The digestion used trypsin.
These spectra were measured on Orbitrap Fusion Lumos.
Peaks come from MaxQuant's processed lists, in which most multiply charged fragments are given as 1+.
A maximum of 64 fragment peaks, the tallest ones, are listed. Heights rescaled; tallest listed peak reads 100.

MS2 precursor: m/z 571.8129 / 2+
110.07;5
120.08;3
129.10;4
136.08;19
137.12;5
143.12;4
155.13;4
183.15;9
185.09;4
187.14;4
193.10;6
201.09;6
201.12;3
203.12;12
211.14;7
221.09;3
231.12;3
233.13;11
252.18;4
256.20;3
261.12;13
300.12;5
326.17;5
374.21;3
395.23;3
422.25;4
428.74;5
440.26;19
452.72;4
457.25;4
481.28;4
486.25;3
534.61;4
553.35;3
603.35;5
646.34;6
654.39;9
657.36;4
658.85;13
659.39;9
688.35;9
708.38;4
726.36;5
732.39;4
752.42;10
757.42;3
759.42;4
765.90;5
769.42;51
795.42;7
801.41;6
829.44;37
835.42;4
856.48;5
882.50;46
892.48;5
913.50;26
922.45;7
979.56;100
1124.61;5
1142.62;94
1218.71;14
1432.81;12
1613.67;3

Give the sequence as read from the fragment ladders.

The precursor has m/z 571.8129 and charge 2+, which gives a neutral mass of 1141.611 Da.

y series, reading in from the C-terminus, initial value water plus a proton (19.018):
y1 155.13: +136.11 = K(+8.01)
y 440.26: +285.13 = perhaps E + R, or V + W (order unknown)
y 553.35: +113.09 = L/I
y 654.39: +101.04 = T
y 769.42: +115.03 = D
y 882.50: +113.08 = L/I
y 979.56: +97.06 = P
From the final y ion to the full peptide (MH+): 163.06 = Y

Take a proton (1.007) as the start and read the b series from the N-terminus:
b2 261.12: +260.11 = perhaps L/I + M(+15.99), or P + Y (order unknown)
b3 374.21: +113.09 = L/I

Putting the steps together: YPLDTL(285.13 Da)K(+8). This is not a full sequence. L is written for L/I.

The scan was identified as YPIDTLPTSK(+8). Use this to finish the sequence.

- PTS: calculated 285.132, observed 285.13
The peptide's calculated mass is 1141.611 Da.

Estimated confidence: 99%
Peaks accounted for: 155.13 is y1; 440.26 is y4; 553.35 is y5; 654.39 is y6; 769.42 is y7; 882.50 is y8; 979.56 is y9; 261.12 is b2; 374.21 is b3; 137.12 is y1-18; 422.25 is y4-18; 481.28 is y9-18^2+; 233.13 is a2; 1142.62 is prec; 183.15 is internal PI-28; 211.14 is internal PI; 326.17 is internal PID; 136.08 is immonium Y